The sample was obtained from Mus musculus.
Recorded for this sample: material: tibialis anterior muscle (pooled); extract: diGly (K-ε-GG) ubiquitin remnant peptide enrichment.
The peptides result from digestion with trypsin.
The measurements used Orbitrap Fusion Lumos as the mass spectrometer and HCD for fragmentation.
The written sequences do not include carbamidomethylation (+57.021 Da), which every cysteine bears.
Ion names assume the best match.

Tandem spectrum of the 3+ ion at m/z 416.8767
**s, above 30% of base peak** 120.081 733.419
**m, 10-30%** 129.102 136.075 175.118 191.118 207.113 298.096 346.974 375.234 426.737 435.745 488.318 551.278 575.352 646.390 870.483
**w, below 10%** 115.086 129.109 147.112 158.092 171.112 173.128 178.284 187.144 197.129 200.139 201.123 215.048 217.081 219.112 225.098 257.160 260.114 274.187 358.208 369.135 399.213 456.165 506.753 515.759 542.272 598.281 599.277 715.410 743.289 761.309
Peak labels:
m/z 120.081: imm(F)
m/z 158.092: y1-NH3
m/z 173.128: internal SL-CO
m/z 175.118: y1
m/z 191.118: a2
m/z 201.123: internal SL
m/z 219.112: b2
m/z 225.098: internal HS
m/z 257.160: y2-NH3
m/z 274.187: y2
m/z 298.096: internal CH
m/z 358.208: y3-NH3
m/z 369.135: internal ACH
m/z 375.234: y3
m/z 426.737: y8-H2O(2+)
m/z 435.745: y8(2+)
m/z 456.165: internal ACHS
m/z 488.318: y4
m/z 506.753: y9-H2O(2+)
m/z 515.759: y9(2+)
m/z 542.272: y10-H2O(2+)
m/z 551.278: y10(2+)
m/z 575.352: y5
m/z 646.390: y6
m/z 715.410: y7-H2O
m/z 733.419: y7
m/z 743.289: b7-H2O
m/z 761.309: b7
m/z 870.483: y8
Peptide matches: {"FACHSASLTVR": "very strong, 99%"}
Chemical formula: C53H85N17O16S
Monoisotopic mass: 1247.6081 Da
Intensity explained: 79%
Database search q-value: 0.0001
Protein's organism: Mus musculus
Residues the ladder does not order: none